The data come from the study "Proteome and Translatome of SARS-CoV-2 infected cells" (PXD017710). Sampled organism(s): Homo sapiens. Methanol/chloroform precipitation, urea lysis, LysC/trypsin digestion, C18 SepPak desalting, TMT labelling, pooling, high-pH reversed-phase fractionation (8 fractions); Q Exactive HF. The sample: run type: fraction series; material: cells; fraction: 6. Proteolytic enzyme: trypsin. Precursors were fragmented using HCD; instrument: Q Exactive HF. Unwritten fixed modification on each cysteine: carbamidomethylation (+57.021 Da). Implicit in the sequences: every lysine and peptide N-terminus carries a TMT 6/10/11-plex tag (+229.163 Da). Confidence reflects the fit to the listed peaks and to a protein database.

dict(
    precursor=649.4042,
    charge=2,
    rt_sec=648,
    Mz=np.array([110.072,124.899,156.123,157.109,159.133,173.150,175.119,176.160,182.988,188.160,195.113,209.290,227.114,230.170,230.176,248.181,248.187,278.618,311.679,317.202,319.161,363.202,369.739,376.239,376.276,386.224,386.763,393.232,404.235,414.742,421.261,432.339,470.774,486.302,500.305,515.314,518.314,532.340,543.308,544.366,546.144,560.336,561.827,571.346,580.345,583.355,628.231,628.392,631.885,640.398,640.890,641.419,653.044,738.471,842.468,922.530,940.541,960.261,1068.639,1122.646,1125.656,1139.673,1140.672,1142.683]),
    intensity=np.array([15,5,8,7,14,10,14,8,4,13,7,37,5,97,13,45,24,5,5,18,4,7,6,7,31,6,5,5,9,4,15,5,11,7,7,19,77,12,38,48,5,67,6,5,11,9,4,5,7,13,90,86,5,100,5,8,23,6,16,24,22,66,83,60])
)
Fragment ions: {"y1 +K": 376.276, "y3 +PA": 544.366, "y4 +P": 641.419, "y5 +P": 738.471, "y5++": 369.739, "b1 +S": 317.202, "b2 +S": 404.235, "b3 +R": 560.336, "b7": 922.530, "b2-H2O": 386.224, "b3-NH3": 543.308, "a2": 376.239, "a3": 532.340, "parent-H2O++": 640.398, "parent-NH3++": 640.890, "int(PPPA)": 363.202, "cleaved tag": 230.170}
Putative peptide: SSRPPPAK
Posterior probability: 98%
Formula: C52[13C]8H102N14[15N]2O15
Error: +1.4 ppm
Matched intensity: 46%
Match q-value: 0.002
Protein's organism: Homo sapiens
Measured neutral mass: 1296.794 Da
Order not fixed by the main ion series: P6-A7